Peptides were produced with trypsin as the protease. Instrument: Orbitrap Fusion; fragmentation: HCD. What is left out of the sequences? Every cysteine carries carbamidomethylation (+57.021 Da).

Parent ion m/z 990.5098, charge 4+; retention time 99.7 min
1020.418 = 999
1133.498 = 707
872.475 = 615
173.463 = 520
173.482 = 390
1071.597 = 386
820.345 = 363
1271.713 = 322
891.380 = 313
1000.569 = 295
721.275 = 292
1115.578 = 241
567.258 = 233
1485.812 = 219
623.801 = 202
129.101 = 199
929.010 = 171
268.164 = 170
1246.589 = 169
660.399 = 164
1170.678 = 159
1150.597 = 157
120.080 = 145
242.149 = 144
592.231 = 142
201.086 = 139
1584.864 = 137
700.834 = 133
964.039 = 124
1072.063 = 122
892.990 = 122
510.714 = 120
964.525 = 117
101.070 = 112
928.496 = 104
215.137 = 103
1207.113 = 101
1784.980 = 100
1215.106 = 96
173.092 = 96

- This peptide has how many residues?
  The peptide has 38 residues.

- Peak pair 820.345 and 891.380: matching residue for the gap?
  The gap comes to 71.035. The residue that fits is alanine (A), residue mass 71.037.

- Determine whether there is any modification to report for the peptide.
  The answer is yes: cyclisation to pyroglutamate on the N-terminus.

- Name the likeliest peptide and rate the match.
  - [-17.0265]-QVHDEEVAELLATLQASSQAAAEVDVTVAKPDLTSALR	0.99

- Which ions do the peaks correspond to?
    660.399 y6
  872.475 y8
  1000.569 y9
  1071.597 y10
  1170.678 y11
  1271.713 y12
  1485.812 y14
  1584.864 y15
  1784.980 y17
  892.990 y17²⁺
  928.496 y18²⁺
  964.039 y19²⁺
  1150.597 y23²⁺
  592.231 b5
  721.275 b6
  820.345 b7
  891.380 b8
  1020.418 b9
  510.714 b9²⁺
  1133.498 b10
  567.258 b10²⁺
  1246.589 b11
  623.801 b11²⁺
  700.834 b13-H2O²⁺
  173.092 int(AT)
  201.086 int(AE)
  215.137 int(TL)
  242.149 int(LQ)
  101.070 Imm-Q

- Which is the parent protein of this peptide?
  Alpha-internexin (INA, Q16352), residues 229 to 266.

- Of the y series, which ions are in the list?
  y6, y8, y9, y10, y11, y12, y14, y15, y17, y18, y19 and y23.

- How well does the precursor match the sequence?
  The error is -1.8 ppm, given a calculated m/z of 990.5116.